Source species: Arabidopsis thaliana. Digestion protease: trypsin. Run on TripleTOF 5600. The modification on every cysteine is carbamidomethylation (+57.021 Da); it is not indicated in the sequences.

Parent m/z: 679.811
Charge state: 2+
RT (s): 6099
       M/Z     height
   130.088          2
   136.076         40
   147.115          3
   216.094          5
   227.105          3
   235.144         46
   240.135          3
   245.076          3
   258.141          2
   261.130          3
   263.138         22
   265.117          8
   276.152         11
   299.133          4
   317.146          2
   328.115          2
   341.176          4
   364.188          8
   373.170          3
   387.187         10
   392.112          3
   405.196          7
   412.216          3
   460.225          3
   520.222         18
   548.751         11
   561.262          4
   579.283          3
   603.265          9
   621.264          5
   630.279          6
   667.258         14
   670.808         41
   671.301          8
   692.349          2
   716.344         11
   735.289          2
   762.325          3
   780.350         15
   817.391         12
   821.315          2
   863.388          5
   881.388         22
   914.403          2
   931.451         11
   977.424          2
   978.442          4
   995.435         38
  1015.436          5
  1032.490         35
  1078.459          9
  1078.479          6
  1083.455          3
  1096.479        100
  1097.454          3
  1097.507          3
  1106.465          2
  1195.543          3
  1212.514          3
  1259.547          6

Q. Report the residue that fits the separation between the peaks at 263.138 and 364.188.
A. A residue mass of 101.048, that of threonine (T), matches the observed gap of 101.050.

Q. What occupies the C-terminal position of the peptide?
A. Residue: lysine (K).

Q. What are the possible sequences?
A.
* VYTNTLM[+15.9949]DEEK (0.99)

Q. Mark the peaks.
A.
147.12 y1
276.15 y2
405.20 y3
520.22 y4
667.26 y5
780.35 y6
881.39 y7
995.44 y8
1096.48 y9
548.75 y9++
1259.55 y10
630.28 y10++
263.14 b2
364.19 b3
579.28 b5
692.35 b6
1083.46 b9
1212.51 b10
130.09 y1-NH3
258.14 y2-H2O
387.19 y3-H2O
603.27 y5-CH4SO
716.34 y6-CH4SO
762.33 y6-H2O
817.39 y7-CH4SO
863.39 y7-H2O
977.42 y8-H2O
1032.49 y9-CH4SO
1078.48 y9-H2O
1195.54 y10-CH4SO
621.26 y10-H2O++
460.23 b4-H2O
561.26 b5-H2O
235.14 a2
670.81 precursor-H2O++
671.30 precursor-NH3++
245.08 DE internal
265.12 YT internal
299.13 TNT-H2O internal
317.15 TNT internal
392.11 M[+15.9949]DE internal
136.08 immonium Y